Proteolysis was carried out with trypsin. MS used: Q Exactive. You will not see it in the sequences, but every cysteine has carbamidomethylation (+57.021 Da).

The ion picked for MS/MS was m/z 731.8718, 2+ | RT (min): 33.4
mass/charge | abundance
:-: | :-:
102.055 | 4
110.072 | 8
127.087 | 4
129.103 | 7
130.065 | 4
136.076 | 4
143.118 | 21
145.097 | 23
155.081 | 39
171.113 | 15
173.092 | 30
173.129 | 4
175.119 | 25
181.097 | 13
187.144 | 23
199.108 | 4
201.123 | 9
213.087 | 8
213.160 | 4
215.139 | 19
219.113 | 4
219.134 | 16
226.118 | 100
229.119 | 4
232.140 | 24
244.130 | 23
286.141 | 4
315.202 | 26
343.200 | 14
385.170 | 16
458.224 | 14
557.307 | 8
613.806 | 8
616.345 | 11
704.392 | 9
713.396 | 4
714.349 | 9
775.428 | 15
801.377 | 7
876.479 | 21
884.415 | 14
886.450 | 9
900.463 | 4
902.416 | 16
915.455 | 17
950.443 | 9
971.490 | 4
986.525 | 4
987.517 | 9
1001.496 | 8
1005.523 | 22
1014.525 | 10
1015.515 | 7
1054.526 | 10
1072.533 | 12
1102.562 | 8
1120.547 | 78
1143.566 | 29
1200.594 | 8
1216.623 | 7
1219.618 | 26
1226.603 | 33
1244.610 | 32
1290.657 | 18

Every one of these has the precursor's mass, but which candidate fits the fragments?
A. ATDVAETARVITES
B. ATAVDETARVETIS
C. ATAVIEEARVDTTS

B. Totals of matched b and y ions: 9 for A, 16 for B and 6 for C.

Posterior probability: 99%
Peak annotations: 226.118 b3-H2O; 1120.547 y10; 155.081 b2-H2O; 1226.603 b12-H2O; 1244.610 b12; 173.092 b2; 1143.566 b11; 1219.618 y11; 315.202 a4; 187.144 int TI-CO; 145.097 a2; 244.130 b3; 1005.523 y9; 143.118 int AV-CO; 876.479 y8; 215.139 int TI; 1290.657 y12; 915.455 b9; 219.134 y2; 171.113 int AV; 775.428 y7; 458.224 b5; 343.200 b4; 1014.525 b10; 704.392 y6; 987.517 y9-H2O; 201.123 y2-H2O; 613.806 b12-H2O 2+; 1216.623 a12; 286.141 int AVD; 229.119 int VE; 986.525 a10; 102.055 imm(E)